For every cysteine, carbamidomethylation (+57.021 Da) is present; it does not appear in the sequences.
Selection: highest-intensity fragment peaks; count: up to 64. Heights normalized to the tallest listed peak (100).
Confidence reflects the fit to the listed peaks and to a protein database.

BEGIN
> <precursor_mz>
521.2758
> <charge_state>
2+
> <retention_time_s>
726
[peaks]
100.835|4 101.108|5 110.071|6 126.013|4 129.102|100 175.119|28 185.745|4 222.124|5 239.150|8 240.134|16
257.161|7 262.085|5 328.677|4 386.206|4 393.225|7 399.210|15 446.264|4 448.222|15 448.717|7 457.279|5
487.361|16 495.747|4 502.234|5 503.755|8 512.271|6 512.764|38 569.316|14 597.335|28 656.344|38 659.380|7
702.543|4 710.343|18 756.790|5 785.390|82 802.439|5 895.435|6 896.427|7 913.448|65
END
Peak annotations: 175.119 y1 +R; 399.210 y3 +SH; 569.316 y5 +GI; 656.344 y6 +S; 328.677 y6++; 785.390 y7 +E; 913.448 y8 +Q; 257.161 b2 +KQ; 386.206 b3 +E; 895.435 y8-H2O; 896.427 y8-NH3; 448.222 y8-H2O++; 448.717 y8-NH3++; 239.150 b2-H2O; 240.134 b2-NH3; 101.108 a1; 512.271 parent-H2O++; 512.764 parent-NH3++; 110.071 imm H
Sequence: KQESGISHR (0.99)
Calculated monoisotopic mass: 1040.5363 Da
Matched intensity: 61%
Cleavages seen: 6 of 8
Species: Homo sapiens
Observed mass: 1040.537 Da
Order not shown by the fragments: G5-I6, S7-H8

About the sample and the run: Sample from Homo sapiens. Recorded for this sample: material: cell line; strain: TOV112DR. Proteins were digested with trypsin. Dissociation method: HCD.